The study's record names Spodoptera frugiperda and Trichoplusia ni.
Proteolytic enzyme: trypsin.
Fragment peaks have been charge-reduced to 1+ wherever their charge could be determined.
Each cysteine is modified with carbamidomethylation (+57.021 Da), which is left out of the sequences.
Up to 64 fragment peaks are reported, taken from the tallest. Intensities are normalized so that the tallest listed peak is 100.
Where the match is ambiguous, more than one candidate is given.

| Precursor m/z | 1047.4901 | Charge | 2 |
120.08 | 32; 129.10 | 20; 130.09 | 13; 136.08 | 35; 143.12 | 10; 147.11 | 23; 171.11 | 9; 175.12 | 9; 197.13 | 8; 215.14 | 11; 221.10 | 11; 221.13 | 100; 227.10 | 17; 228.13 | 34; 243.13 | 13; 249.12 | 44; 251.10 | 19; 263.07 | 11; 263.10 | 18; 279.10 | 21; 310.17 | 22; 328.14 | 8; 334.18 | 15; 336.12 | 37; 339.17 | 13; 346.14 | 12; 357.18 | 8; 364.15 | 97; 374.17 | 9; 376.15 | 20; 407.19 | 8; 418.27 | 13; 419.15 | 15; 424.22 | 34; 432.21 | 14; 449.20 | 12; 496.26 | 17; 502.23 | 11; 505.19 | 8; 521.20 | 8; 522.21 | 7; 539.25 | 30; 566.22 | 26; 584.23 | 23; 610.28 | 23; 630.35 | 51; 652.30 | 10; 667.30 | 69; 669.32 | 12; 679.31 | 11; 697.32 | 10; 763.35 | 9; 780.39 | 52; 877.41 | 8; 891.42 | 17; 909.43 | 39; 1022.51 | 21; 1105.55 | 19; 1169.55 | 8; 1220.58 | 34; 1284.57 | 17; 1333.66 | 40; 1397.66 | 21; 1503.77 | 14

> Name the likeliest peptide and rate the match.
TFDYGILDM[Oxidation]IELGADNYK (confidence 99%)

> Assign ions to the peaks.
y1 at 147.11; y2 at 310.17; y3 at 424.22; y4 at 539.25; y5 at 610.28; y6 at 667.30; y7 at 780.39; y8 at 909.43; y9 at 1022.51; y10 at 1169.55; y11 at 1284.57; y12 at 1397.66; b2 at 249.12; b3 at 364.15; b5 at 584.23; b6 at 697.32; y1-H2O at 129.10; y1-NH3 at 130.09; y3-NH3 at 407.19; y7-NH3 at 763.35; y8-H2O at 891.42; y10-CH4SO at 1105.55; y11-CH4SO at 1220.58; y12-CH4SO at 1333.66; y14-CH4SO at 1503.77; b3-H2O at 346.14; b5-H2O at 566.22; b6-H2O at 679.31; a2 at 221.13; a6 at 669.32; int GI-CO at 143.12; int GI at 171.11; int IE-CO at 215.14; int IE at 243.13; int DY-CO at 251.10; int DM[Oxidation] at 263.07; int FD at 263.10; int DY at 279.10; int YGI at 334.18; int DYG at 336.12; int LGAD at 357.18; int LDM[Oxidation] at 376.15; int DYGI at 449.20; int DM[Oxidation]IE at 505.19; immonium F at 120.08; immonium Y at 136.08

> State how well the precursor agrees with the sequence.
We calculate m/z 1047.4904, so the error is -0.3 ppm.

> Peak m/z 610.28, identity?
The ion y5 accounts for m/z 610.28: the last 5 residues (ADNYK), charge 1+.

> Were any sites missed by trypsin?
The peptide contains none.